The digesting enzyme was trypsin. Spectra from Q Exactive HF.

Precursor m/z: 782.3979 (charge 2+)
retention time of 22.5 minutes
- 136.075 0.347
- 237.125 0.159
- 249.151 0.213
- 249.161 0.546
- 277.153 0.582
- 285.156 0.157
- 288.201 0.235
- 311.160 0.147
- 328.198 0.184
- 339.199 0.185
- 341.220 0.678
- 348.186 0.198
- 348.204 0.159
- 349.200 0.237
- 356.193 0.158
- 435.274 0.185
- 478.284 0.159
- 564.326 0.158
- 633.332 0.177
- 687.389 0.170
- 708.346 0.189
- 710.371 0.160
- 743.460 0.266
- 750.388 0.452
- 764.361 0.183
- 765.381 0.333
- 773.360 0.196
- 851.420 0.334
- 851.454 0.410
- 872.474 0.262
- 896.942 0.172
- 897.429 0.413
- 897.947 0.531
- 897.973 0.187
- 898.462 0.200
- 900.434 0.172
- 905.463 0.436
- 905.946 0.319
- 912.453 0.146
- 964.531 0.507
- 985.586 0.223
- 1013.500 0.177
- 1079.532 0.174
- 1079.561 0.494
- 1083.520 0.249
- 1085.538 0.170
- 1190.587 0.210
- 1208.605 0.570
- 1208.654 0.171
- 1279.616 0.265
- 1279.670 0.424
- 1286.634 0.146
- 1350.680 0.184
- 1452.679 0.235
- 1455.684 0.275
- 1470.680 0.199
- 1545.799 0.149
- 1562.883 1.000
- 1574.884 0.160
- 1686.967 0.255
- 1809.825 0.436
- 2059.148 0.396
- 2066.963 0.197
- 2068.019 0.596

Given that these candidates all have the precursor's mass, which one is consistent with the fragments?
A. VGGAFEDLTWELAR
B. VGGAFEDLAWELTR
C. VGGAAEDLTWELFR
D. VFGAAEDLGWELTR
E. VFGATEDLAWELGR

Option C. Count of matched b and y ions: 3 for A, 3 for B, 10 for C, 0 for D and 0 for E.

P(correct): 0.99
Assignments:
1208.605,y9+
964.531,y7+
1079.561,y8+
750.388,y5+
851.454,y6+
1279.616,y10+
1190.587,y9-H2O+
435.274,y3+
328.198,a5+
1350.680,y11+
356.193,b5+
564.326,y4+
285.156,b4+